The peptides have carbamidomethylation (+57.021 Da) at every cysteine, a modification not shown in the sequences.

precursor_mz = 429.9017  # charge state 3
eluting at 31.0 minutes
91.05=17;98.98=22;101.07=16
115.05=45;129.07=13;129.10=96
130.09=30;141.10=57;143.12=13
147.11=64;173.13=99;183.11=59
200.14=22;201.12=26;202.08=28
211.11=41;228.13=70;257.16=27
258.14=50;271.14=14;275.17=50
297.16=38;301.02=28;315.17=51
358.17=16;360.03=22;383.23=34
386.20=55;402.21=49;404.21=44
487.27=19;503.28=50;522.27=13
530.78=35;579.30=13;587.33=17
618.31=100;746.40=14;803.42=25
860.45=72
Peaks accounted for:
101.07 immonium Q
129.10 y1-18
130.09 y1-17
147.11 y1
173.13 SI-28 internal
183.11 SI-18 internal
200.14 a2
201.12 SI internal
202.08 NS internal
211.11 b2-17
228.13 b2
257.16 y2-18
258.14 y2-17
275.17 y2
297.16 b3-18
315.17 b3
358.17 K(gg)D internal
386.20 y3-18
404.21 y3
487.27 y7^2
503.28 y4
522.27 y8-17^2
530.78 y8^2
579.30 y9-17^2
618.31 y5
860.45 y6
Candidate: LNSIK(gg)DVEQK 99%
Mods: a diglycine remnant of ubiquitin on K5 | Monoisotopic mass: 1286.6830 Da | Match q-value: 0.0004 | Source protein: ATP-binding cassette sub-family E member 1 (Abce1, P61222) | Location: 580-589 | Observed mass: 1286.683 Da | Stretches of unproven order: L1-N2

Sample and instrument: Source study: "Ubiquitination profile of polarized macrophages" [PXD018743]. In terms of species, the sample is from Mus musculus. Recorded for this sample: material: macrophages; treatment: lipopolysaccharide; extract: K-ε-GG ubiquitin remnant peptide enrichment. The peptides come from proteins digested with trypsin. Instrument = Q Exactive; fragmentation = HCD.